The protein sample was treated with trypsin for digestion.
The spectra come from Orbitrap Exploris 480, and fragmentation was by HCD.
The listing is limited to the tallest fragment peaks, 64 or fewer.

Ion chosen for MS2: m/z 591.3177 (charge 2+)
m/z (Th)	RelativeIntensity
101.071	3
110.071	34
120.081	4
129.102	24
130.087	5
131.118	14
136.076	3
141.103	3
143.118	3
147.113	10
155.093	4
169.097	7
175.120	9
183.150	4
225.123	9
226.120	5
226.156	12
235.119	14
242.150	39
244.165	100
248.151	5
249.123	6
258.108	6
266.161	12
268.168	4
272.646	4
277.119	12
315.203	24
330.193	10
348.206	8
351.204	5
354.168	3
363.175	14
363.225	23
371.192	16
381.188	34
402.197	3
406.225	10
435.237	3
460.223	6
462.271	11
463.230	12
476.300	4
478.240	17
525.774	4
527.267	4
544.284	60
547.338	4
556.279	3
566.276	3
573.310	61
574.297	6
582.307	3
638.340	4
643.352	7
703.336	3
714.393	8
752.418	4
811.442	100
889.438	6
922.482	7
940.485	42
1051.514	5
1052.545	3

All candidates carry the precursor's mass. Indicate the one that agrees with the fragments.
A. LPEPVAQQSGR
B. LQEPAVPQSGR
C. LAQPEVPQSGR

B. Ion matches (b and y): 1 for A, 10 for B and 5 for C.

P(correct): 99%
Fragment assignments: Q immonium = 101.071, y1+ = 175.120, b2-NH3+ = 225.123, b2+ = 242.150, int(PAV) = 268.168, y5++ = 272.646, b3-NH3+ = 354.168, b3+ = 371.192, y8++ = 406.225, y10-H2O++ = 525.774, y5+ = 544.284, prec-H2O++ = 582.307, y6+ = 643.352, y7+ = 714.393, y8+ = 811.442, y9-H2O+ = 922.482, y9+ = 940.485, y10-NH3+ = 1051.514